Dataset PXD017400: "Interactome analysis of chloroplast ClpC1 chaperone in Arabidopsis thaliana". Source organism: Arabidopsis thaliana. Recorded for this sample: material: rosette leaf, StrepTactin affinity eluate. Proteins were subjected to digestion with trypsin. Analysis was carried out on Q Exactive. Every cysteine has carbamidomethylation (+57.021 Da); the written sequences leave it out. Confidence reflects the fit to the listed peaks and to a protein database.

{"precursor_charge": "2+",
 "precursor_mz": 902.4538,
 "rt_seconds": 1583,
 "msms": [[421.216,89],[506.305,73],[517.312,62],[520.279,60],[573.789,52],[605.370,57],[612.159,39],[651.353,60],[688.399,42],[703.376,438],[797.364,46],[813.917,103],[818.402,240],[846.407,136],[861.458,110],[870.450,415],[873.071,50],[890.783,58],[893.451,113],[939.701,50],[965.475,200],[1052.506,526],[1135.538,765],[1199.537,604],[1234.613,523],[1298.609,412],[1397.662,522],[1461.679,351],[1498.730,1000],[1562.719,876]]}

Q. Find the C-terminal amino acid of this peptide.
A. R, arginine.

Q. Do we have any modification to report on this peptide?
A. Yes (oxidation on M6).

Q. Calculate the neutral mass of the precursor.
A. 1802.893 Da, the result of (m/z minus 1.00728) times 2.

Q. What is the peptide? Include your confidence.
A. LKTYVM(ox)SFDGETLQR
How sure: 0.99
Alternative assignments: nothing close

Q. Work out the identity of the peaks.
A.
517.312  y4
703.376  y6
818.402  y7
965.475  y8
1052.506  y9
1199.537  y10
1298.609  y11
1461.679  y12
1562.719  y13
506.305  b4
605.370  b5
1135.538  y10-CH4SO
1234.613  y11-CH4SO
1498.730  y13-CH4SO
893.451  precursor-H2O^2

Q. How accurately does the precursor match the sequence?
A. Theory gives m/z 902.4509; the error is then +3.2 ppm.

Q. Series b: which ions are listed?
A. b4 and b5.

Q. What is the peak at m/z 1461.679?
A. Peak at m/z 1461.679, assigned y12: the last 12 residues (YVMSFDGETLQR), charge 1+.